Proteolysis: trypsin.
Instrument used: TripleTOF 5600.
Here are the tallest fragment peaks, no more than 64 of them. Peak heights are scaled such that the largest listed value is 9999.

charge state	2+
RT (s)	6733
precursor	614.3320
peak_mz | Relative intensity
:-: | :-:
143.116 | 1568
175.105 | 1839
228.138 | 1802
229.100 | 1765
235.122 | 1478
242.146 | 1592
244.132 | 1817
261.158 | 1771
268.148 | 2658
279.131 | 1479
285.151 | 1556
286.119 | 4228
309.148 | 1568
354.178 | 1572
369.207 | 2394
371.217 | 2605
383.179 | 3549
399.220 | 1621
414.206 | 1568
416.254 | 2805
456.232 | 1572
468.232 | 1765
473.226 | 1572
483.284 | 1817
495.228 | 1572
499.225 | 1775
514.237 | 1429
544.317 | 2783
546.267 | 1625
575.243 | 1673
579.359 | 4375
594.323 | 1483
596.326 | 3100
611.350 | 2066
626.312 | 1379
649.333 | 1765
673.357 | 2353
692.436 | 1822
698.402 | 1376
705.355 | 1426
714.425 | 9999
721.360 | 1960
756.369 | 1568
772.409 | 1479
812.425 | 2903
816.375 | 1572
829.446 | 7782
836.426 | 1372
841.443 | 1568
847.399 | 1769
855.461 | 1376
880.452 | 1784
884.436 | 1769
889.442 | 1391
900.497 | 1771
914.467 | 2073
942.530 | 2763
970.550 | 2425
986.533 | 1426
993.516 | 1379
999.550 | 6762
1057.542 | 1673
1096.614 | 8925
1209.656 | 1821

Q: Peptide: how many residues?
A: The peptide has 12 residues.

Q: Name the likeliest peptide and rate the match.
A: MPGLDGLQVAAR (firm)

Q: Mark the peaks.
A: {"416.254": "y4", "544.317": "y5", "714.425": "y7", "829.446": "y8", "942.530": "y9", "999.550": "y10", "1096.614": "y11", "229.100": "b2", "286.119": "b3", "514.237": "b5", "812.425": "y8-NH3", "242.146": "int VAA", "399.220": "int LDGL"}

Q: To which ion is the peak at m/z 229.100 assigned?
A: At m/z 229.100 the ion is b2, which denotes the first 2 residues (MP), charge 1+.